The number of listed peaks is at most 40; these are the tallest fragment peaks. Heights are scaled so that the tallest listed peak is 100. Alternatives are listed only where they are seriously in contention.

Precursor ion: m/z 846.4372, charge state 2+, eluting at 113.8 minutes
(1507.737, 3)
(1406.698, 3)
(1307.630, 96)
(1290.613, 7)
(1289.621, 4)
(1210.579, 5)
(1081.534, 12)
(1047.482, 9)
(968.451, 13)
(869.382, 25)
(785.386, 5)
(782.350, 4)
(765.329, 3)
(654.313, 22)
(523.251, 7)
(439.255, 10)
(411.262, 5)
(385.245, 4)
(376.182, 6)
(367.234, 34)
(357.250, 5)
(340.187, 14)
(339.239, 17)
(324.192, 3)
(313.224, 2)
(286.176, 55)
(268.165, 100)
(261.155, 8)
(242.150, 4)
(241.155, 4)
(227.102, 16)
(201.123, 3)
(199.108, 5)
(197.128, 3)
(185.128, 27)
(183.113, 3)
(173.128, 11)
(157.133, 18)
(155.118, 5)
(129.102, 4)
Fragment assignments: 261.155 y2+ +NK, 376.182 y3+ +D, 523.251 y4+ +F, 782.350 y6+ +QM, 869.382 y7+ +S, 968.451 y8+ +V, 1081.534 y9+ +L, 1210.579 y10+ +E, 1307.630 y11+ +P, 654.313 y11++, 1406.698 y12+ +V, 1507.737 y13+ +T, 185.128 b2+ +AL, 286.176 b3+ +T, 385.245 b4+ +V, 129.102 y1-H2O+, 765.329 y6-NH3+, 1289.621 y11-H2O+, 1290.613 y11-NH3+, 268.165 b3-H2O+, 367.234 b4-H2O+, 157.133 a2+, 357.250 a4+, 173.128 internal TV-CO, 183.113 internal TV-H2O, 197.128 internal VP, 199.108 internal PE-CO, 201.123 internal TV, 227.102 internal PE, 340.187 internal PEL, 411.262 internal LTVP, 439.255 internal VPEL
Ranked matches:
* ALTVPELVSQMFDNK (very high)
Modified residues: none
Molecular formula: C75H122N18O24S
Backbone bonds with an ion: 11 of 14
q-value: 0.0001
Neutral mass: 1690.860 Da
Residues whose order the peaks leave open: A1-L2, Q10-M11, N14-K15

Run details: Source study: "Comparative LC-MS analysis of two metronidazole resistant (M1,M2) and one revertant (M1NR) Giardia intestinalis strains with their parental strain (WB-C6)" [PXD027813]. The sample derives from Giardia lamblia ATCC 50803. Recorded for this sample: material: trophozoite cells; medium: TYI-S-33; strain: WB-C6; genotype: parental, metronidazole sensitive. Enzymatic digestion was performed using trypsin. MS instrument: Q Exactive Plus | fragmentation: HCD.